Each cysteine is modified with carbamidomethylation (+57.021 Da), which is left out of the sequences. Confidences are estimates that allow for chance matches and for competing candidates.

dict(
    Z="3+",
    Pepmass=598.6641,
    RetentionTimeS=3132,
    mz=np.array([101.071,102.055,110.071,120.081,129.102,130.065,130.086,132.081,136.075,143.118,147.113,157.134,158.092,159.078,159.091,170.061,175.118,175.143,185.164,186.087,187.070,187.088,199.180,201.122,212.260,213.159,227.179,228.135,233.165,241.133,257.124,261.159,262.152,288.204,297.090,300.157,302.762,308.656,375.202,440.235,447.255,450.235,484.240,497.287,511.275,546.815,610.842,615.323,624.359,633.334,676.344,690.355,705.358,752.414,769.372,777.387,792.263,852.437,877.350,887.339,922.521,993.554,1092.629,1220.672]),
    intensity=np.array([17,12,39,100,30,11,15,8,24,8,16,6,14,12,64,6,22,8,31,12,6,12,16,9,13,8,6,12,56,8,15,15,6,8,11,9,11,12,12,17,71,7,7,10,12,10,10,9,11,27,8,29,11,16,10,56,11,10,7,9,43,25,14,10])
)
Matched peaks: y1 +R 175.118 | y4 +HAG 440.235 | y5 +A 511.275 | y6 +L 624.359 | y7 +Q 752.414 | y9 +GI 922.521 | y10 +A 993.554 | y10++ 497.287 | y11 +V 1092.629 | y11++ 546.815 | y13 +GA 1220.672 | y13++ 610.842 | b2 +FI 261.159 | b3 +N 375.202 | y1-NH3 158.092 | a2 233.165 | internal-GAV 228.135 | internal-AQG 257.124 | immonium Q 101.071 | immonium H 110.071 | immonium F 120.081
Likeliest peptide: FINAQGAVAGIQLAHAGR - 0.99
Modified residues: none; Molecular formula: C79H128N26O22; Mass error: +0.5 ppm; Cleavages seen: 11 of 17; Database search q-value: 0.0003; Precursor neutral mass: 1792.970 Da; Order taken from the database: F1-I2, A4-Q5, G6-A7, G10-I11, H15-G17

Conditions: Digested with trypsin.